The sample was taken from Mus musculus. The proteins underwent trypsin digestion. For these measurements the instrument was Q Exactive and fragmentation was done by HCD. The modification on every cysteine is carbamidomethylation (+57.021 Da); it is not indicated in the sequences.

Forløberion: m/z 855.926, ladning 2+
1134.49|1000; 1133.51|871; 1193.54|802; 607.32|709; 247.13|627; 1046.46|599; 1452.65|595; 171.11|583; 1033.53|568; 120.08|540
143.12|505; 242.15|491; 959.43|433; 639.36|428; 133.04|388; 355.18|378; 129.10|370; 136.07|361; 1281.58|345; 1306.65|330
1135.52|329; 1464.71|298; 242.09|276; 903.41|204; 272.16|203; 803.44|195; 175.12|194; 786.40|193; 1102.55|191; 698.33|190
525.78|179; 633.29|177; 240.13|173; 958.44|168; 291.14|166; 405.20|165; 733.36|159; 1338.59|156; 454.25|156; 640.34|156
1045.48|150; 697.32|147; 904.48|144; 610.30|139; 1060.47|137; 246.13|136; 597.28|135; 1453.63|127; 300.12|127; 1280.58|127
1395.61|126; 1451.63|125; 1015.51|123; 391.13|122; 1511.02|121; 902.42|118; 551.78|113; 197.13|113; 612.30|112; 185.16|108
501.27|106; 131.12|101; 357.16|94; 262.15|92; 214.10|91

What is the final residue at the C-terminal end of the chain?
D, that is, aspartate.

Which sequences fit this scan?
LQVEHPVTECITGLD, almost certain, 99%

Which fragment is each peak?
Imm-C(cam) = 133.04; b2+ = 242.15; y2+ = 247.13; internal ITG = 272.16; internal TEC = 391.13; y4+ = 405.20; b10++ = 597.28; b5+ = 607.32; b7+ = 803.44; b8+ = 904.48; b9-H2O+ = 1015.51; b9+ = 1033.53; b10+ = 1193.54; b11+ = 1306.65; b13+ = 1464.71

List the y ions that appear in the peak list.
y2 and y4.